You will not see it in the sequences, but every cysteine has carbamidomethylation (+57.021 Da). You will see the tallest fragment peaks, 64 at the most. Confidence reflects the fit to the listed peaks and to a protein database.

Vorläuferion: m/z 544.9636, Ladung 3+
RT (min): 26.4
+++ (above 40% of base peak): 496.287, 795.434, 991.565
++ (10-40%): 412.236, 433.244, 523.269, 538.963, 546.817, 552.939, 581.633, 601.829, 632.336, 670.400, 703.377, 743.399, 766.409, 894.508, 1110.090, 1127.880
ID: QVNAQTPVSYRLEK (fairly high)
PTMs: none; Calculated mass: 1631.8631 Da; Precursor mass error: +3.6 ppm; Matched intensity: 66%; Bond coverage: 4 of 13; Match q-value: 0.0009; Observed mass: 1631.869 Da
Assignments: 991.565 is y8; 795.434 is y6; 496.287 is y8^2+; 538.963 is p-18^3+; 894.508 is y7; 703.377 is y12^2+; 601.829 is y10-18^2+; 523.269 is b5-18

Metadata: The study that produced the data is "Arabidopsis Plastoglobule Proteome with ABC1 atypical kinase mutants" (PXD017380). Derived from Arabidopsis thaliana. Sample details: strain: Col-0; time: 2.5 weeks growth; medium: soil, 16 hour photoperiod. Enzymatic digestion was performed using trypsin. Measurements were performed with Q Exactive as the instrument.